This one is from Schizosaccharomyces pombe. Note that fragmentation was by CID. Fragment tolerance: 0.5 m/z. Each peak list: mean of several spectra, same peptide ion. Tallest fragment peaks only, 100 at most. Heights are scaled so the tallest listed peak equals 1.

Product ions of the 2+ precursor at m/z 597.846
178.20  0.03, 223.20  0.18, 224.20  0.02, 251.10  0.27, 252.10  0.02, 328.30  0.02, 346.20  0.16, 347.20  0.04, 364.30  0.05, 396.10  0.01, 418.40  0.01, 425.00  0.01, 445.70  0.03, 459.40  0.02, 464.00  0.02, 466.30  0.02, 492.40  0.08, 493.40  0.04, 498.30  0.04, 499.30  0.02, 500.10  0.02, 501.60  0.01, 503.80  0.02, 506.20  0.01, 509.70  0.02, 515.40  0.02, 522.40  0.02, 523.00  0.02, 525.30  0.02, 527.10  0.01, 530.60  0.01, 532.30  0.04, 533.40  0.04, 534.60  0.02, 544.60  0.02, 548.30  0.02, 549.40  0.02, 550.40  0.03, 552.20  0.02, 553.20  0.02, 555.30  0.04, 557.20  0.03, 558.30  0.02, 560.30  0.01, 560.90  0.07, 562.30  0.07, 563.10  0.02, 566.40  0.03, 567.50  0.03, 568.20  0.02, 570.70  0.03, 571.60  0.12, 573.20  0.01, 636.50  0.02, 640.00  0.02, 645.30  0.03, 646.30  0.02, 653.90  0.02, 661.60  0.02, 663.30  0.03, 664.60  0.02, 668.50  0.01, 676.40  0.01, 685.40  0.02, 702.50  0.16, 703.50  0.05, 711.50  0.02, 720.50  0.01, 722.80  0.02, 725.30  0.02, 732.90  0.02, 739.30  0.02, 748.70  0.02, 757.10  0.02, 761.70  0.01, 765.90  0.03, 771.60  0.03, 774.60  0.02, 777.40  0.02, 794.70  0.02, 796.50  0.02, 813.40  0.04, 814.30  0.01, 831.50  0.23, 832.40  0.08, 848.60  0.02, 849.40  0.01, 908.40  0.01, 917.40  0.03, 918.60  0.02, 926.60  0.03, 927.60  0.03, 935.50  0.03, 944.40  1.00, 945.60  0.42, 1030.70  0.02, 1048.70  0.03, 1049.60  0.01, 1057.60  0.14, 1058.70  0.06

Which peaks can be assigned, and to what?
y7 702.50, y8 831.50, y9 944.40, y10 1057.60, b2 251.10, b3 364.30, b5 550.40, b6 663.30, b8 848.60, b9 935.50, b10 1048.70, y8-H2O 813.40, y9-H2O 926.60, b3-H2O 346.20, b9-H2O 917.40, b10-H2O 1030.70, a2 223.20, y7 isotope 703.50, y8-H2O isotope 814.30, y8 isotope 832.40, b8 isotope 849.40, b9-H2O isotope 918.60, y9 isotope 945.60, b10 isotope 1049.60, y10 isotope 1058.70

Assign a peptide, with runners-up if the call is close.
- HIIEGLNASLK - confident, 99%